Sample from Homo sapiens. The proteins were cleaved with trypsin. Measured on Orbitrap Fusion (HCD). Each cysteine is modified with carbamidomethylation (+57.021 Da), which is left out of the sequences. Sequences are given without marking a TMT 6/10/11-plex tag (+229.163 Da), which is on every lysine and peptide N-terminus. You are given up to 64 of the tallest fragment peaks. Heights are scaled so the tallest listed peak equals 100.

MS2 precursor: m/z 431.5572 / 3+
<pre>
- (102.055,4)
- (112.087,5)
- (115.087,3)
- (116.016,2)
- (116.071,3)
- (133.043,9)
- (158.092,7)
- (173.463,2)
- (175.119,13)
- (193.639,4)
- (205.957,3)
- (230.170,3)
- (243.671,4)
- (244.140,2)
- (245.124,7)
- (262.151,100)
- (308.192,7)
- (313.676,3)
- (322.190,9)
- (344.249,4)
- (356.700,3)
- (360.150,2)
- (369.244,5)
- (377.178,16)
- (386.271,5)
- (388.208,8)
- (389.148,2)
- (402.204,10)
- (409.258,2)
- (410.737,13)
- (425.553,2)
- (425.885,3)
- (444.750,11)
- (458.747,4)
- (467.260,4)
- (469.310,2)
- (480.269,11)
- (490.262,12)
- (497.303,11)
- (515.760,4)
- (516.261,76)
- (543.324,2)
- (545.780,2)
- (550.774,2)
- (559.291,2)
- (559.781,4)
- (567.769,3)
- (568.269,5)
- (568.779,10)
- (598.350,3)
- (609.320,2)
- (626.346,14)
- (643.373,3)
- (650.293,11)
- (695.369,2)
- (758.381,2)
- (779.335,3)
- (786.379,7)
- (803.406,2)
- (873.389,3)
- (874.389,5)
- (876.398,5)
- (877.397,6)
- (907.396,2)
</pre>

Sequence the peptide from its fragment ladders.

The precursor m/z of 431.5572 at charge 3+ translates to a neutral mass of 1291.650 Da.

y ions in order from the C-terminus, measured from water plus a proton (19.018):
y1 175.119: +156.101 = R
y2 262.151: +87.032 = S
y3 377.178: +115.027 = D
y4 490.262: +113.084 = L/I
y5 650.293: +160.031 = C(+57.02)
y6 779.335: +129.042 = E
y7 907.396: +128.061 = Q
Delta mass, final y ion to intact peptide (MH+): 385.26 = R with the terminal +229.16

b ladder (N-terminus first), start = proton (1.007):
b1 386.271: +385.264 = R with the terminal +229.16
b3 643.373: +257.102 = a gap that may be A + W, or C(+57.02) + P, or E + Q (this step gives no order)
b4 803.406: +160.033 = C(+57.02)

Peptide match RQECLDSR; calc. mass 1291.651 Da. Caveat: nothing in these steps tells L from I.

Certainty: firm, 99%
Fragment annotation: 262.151 [y2], 516.261 [b6++], 377.178 [y3], 626.346 [b3-NH3], 175.119 [y1], 490.262 [y4], 650.293 [y5], 497.303 [b2-NH3], 402.204 [b4++], 322.190 [b3++], 133.043 [Imm-C(cam)], 158.092 [y1-NH3], 786.379 [b4-NH3], 245.124 [y2-NH3], 112.087 [Imm-R-NH3], 386.271 [b1], 559.781 [b7++], 102.055 [Imm-E], 458.747 [b5++], 193.639 [b1++], 779.335 [y6], 230.170 [tag ion], 643.373 [b3], 313.676 [b3-NH3++], 425.885 [prec-NH3+++], 907.396 [y7], 244.140 [y2-H2O], 550.774 [b7-H2O++], 360.150 [y3-NH3], 425.553 [prec-H2O+++], 803.406 [b4], 389.148 [internal-CLD]